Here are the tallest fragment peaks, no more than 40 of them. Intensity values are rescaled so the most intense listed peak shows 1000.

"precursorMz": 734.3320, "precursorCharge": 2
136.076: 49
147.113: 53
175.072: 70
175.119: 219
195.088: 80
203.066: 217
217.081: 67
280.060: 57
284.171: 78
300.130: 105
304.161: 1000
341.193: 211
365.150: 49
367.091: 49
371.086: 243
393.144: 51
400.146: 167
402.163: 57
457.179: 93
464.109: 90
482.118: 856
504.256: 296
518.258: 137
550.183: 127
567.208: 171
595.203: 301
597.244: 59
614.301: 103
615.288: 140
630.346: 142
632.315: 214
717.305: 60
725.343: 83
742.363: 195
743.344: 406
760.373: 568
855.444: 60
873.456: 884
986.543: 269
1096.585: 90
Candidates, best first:
1. DSC(+47.98)QIIQQYGHK (90%)
Modified residues: trioxidation on C3; Chemical formula: C60H94N18O23S; Monoisotopic mass: 1466.6460 Da; Error: +2.4 ppm; Share of listed intensity explained: 63%; Backbone bonds with an ion: 9 of 11; Source protein: HPt domain-containing protein (SMACR_06235, A0A8S8ZMH7); Location: 99-110; Species: Sordaria macrospora; Neutral mass: 1466.649 Da; Order not fixed by the main ion series: D1-S2, C3-Q4
Peak assignments: 873.456 is y7+; 482.118 is b4+; 760.373 is y6+; 743.344 is y6-NH3+; 595.203 is b5+; 504.256 is y4+; 986.543 is y8+; 203.066 is b2+; 632.315 is y5+; 341.193 is y3+; 567.208 is a5+; 615.288 is y5-NH3+; 464.109 is b4-H2O+; 195.088 is int GH; 284.171 is y2+; 175.072 is a2+; 280.060 is int C(+47.98)Q; 147.113 is y1+; 393.144 is int C(+47.98)QI; 136.076 is immonium Y; 367.091 is int SC(+47.98)Q

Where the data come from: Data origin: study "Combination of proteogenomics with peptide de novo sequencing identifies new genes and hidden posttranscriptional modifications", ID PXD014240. The specimen is from Sordaria macrospora. Sample conditions: strain: R19027 (wild type); genotype: wild type; genome: PRJNA391581; material: mycelium; time: 7 days; medium: BMM liquid medium; method: trypsin digestion, pH 8. Cleavage enzyme: trypsin.